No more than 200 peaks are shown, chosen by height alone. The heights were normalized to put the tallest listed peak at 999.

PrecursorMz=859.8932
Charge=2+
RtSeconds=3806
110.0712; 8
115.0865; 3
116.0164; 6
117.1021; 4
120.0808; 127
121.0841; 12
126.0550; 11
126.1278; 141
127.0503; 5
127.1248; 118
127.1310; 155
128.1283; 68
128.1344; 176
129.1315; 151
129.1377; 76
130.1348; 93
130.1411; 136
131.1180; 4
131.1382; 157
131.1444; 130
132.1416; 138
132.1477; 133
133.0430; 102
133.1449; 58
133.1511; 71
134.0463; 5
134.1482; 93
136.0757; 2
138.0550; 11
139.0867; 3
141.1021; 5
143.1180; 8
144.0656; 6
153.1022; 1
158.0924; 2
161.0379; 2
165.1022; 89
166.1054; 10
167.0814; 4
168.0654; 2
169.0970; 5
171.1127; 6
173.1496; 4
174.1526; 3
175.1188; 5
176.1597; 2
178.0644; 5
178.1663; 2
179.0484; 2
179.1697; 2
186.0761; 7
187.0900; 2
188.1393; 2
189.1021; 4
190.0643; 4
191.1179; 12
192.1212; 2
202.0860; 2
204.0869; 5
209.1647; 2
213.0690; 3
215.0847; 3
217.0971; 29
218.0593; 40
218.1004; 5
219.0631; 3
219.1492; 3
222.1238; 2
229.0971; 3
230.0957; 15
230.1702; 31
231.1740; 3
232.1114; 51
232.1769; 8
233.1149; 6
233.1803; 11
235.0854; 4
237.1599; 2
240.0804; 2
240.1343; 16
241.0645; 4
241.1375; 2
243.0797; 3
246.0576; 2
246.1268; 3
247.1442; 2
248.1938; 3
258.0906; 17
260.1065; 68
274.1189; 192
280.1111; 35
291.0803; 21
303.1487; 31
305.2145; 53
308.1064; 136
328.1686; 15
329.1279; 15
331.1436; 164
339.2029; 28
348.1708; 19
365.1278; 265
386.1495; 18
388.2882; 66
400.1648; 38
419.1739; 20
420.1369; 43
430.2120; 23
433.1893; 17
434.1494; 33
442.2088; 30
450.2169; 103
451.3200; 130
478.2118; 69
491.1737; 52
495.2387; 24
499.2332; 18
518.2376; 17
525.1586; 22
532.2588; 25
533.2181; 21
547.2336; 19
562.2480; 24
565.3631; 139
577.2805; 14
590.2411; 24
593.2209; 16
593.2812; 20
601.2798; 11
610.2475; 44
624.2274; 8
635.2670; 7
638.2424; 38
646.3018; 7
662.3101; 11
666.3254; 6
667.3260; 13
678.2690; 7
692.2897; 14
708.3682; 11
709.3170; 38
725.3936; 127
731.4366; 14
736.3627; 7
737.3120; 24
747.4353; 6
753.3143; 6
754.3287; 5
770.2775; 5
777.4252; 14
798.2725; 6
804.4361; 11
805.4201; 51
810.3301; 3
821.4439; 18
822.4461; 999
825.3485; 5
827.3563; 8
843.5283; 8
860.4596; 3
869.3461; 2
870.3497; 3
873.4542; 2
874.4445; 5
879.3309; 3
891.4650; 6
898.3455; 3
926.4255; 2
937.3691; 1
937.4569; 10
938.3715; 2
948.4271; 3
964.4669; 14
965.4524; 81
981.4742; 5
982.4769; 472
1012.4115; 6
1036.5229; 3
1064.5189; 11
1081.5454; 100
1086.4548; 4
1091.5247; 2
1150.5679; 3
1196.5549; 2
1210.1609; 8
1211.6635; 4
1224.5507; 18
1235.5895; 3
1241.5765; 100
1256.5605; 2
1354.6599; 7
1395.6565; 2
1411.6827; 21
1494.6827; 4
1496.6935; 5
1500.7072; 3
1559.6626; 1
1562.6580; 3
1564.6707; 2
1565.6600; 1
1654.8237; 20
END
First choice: FC(cam)GLC(cam)VC(cam)PC(cam)NK(tmtpro) (99%)
Modifications: carbamidomethylation on C2, carbamidomethylation on C5, carbamidomethylation on C7, carbamidomethylation on C9 and a TMTpro tag on K11
Chemical formula: C65[13C]7H116N18[15N]2O20S4
Calculated monoisotopic mass: 1717.7733 Da
Cleavages seen: 9 of 10
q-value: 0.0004
Neutral mass: 1717.772 Da
Stretches of unproven order: F1-C2
Explained peaks:
120.0808,imm F
121.0841,imm F M+1
126.1278,tag reporter
127.1248,tag reporter
127.1310,tag reporter
128.1283,tag reporter
128.1344,tag reporter
129.1315,tag reporter
129.1377,tag reporter
130.1348,tag reporter
130.1411,tag reporter
131.1382,tag reporter
131.1444,tag reporter
132.1416,tag reporter
132.1477,tag reporter
133.0430,imm C(cam)
133.1449,tag reporter
133.1511,tag reporter
134.0463,imm C(cam) M+1
134.1482,tag reporter
143.1180,internal GL-CO
171.1127,internal GL
190.0643,internal C(cam)G-CO
218.0593,internal C(cam)G
219.0631,internal C(cam)G M+1
230.0957,internal C(cam)P-CO
232.1114,internal C(cam)V-CO
233.1149,internal C(cam)V-CO M+1
258.0906,internal C(cam)P
260.1065,internal C(cam)V
280.1111,a2
305.2145,cleaved tag
308.1064,b2
331.1436,internal C(cam)GL
365.1278,b3
420.1369,internal C(cam)VC(cam)
430.2120,internal GLC(cam)V
450.2169,a4
451.3200,y1
478.2118,b4
491.1737,internal C(cam)GLC(cam)
533.2181,internal LC(cam)VC(cam)
565.3631,y2
610.2475,a5
638.2424,b5
708.3682,y3-NH3
709.3170,a6
725.3936,y3
737.3120,b6
804.4361,y4-H2O
805.4201,y4-NH3
822.4461,y4
879.3309,b7-H2O
965.4524,y5-NH3
982.4769,y5
1064.5189,y6-NH3
1081.5454,y6
1224.5507,y7-NH3
1241.5765,y7
1354.6599,y8
1411.6827,y9

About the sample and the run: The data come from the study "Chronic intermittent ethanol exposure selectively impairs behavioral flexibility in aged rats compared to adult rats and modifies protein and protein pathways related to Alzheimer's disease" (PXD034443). The specimen is from Rattus norvegicus. The sample: material: hippocampus; time: young adult (8 weeks old at start); tmt mix: ethanol gavage and water gavage rats; fraction: 5. enzyme=trypsin. The measurements were made on Q Exactive HF.